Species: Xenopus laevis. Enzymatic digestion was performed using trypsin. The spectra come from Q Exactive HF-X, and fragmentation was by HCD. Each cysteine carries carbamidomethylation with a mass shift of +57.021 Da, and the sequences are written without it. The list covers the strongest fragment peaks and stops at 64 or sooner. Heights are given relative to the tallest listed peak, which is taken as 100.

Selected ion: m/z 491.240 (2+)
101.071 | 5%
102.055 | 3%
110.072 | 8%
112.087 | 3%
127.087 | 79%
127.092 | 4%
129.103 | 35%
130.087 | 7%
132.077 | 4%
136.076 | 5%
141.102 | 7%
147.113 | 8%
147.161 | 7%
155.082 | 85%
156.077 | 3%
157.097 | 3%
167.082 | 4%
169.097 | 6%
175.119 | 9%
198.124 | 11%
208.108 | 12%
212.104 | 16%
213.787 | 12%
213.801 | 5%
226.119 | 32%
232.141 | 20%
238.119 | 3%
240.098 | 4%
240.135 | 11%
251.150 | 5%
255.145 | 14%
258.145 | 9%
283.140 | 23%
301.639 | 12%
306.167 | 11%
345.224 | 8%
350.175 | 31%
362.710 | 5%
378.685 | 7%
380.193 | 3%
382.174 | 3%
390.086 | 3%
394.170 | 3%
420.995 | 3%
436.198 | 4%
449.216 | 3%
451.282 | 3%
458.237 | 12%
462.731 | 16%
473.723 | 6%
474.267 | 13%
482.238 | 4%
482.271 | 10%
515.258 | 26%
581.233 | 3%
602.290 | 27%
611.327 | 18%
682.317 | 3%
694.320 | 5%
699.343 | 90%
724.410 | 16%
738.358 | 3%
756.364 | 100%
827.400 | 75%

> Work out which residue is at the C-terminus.
Arginine, symbol R.

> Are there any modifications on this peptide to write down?
No modification to report.

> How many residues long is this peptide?
Its length is 11 residues.

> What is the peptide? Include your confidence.
GPAGPSGPEGR, probability 99%

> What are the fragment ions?
mz,ion
102.06,imm. E
112.09,imm. R-NH3
127.09,a2
141.10,internal PA-CO
155.08,b2
169.10,internal PA
175.12,y1
198.12,a3
208.11,b3-H2O
226.12,b3
232.14,y2
255.15,a4
283.14,b4
350.18,y7++
378.69,y8++
380.19,b5
449.22,b6-H2O
458.24,y4
462.73,y10++
482.24,precursor-H2O++
515.26,y5
602.29,y6
682.32,y7-NH3
699.34,y7
738.36,y8-H2O
756.36,y8
827.40,y9